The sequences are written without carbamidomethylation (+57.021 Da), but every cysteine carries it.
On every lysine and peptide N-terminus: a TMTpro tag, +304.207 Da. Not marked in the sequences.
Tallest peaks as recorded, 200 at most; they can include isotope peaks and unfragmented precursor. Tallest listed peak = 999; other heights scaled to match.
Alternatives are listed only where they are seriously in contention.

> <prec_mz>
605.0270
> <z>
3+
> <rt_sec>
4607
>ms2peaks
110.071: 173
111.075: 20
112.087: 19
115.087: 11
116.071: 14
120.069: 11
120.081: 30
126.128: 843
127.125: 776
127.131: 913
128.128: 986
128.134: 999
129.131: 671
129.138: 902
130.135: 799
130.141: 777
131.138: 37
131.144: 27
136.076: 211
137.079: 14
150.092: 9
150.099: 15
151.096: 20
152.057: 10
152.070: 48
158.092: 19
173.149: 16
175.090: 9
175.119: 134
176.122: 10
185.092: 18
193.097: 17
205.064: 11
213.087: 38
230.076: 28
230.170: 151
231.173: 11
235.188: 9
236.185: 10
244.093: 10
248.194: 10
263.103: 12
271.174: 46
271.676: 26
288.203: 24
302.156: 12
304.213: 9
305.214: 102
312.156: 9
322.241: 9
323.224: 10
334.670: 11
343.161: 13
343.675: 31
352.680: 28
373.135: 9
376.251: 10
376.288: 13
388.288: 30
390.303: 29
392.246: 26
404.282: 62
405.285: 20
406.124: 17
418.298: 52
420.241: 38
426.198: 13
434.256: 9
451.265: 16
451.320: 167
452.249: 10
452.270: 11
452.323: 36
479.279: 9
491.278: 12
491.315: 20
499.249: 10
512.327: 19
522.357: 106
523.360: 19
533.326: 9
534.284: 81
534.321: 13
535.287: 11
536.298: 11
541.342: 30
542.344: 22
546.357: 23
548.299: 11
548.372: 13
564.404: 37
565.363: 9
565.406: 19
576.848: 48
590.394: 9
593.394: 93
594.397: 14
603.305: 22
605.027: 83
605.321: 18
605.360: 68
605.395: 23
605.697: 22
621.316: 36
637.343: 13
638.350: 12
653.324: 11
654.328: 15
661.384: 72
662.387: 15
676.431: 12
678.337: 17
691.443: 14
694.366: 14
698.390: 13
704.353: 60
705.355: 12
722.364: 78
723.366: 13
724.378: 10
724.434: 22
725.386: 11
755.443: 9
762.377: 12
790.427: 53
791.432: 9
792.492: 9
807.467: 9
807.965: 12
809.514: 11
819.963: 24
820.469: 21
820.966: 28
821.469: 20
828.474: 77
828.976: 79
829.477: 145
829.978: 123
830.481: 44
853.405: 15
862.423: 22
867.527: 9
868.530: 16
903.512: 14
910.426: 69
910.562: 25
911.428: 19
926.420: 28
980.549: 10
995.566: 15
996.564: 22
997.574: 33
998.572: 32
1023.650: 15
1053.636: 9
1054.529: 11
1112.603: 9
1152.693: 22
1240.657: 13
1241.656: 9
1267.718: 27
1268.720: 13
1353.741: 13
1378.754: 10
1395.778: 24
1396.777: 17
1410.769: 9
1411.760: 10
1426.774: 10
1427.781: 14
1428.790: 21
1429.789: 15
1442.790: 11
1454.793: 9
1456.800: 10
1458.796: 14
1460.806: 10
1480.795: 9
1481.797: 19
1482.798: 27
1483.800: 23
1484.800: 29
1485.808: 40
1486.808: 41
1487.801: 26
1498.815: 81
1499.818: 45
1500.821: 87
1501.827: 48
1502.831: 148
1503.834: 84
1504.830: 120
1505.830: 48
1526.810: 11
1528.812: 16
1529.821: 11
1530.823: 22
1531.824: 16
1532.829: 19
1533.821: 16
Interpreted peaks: R-NH3 immonium = 112.09, reporter = 126.13, reporter = 127.13, reporter = 127.13, reporter = 128.13, reporter = 128.13, reporter = 129.13, reporter = 129.14, reporter = 130.14, reporter = 130.14, reporter = 131.14, reporter = 131.14, y(1)-NH3 = 158.09, y(1) = 175.12, y(1) iso1 = 176.12, y(2)^2+ = 304.21, cleaved tag = 305.21, a(1) = 390.30, b(1) = 418.30, y(6)^2+ = 512.33, b(2) = 546.36, y(7)^2+ = 576.85, y(2)-NH3 = 590.39, prec^3+ = 605.03, prec^3+ iso1 = 605.36, prec^3+ iso2 = 605.70, b(3) = 661.38, b(3) iso1 = 662.39, y(3)-NH3 = 691.44, y(9)^2+ = 698.39, b(4) = 790.43, b(4) iso1 = 791.43, y(4)-NH3 = 792.49, y(4) = 809.51, b(5) = 903.51, y(5) = 910.56, y(6) = 1023.65, y(7) = 1152.69, y(8) = 1267.72, y(8) iso1 = 1268.72, y(9)-NH3 = 1378.75, y(9) = 1395.78, y(9) iso1 = 1396.78
Sequence: LQDELTTTKR
Match confidence: 0.99
Competing matches: none in contention
Modified residues: only the fixed ones
Molecular formula: C66[13C]14H139N17[15N]4O25
Mass error: -0.6 ppm
Intensity explained: 65%
Cleavages seen: 8 of 9
From protein: Protein phosphatase 1 regulatory subunit 21 (PPP1R21, Q6ZMI0)
Location: 727-736

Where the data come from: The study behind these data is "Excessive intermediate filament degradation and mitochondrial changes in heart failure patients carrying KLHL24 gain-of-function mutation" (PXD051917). This sample is of Homo sapiens origin. Proteins were subjected to digestion with trypsin. For these measurements the instrument was Orbitrap Exploris 480 and fragmentation was done by HCD.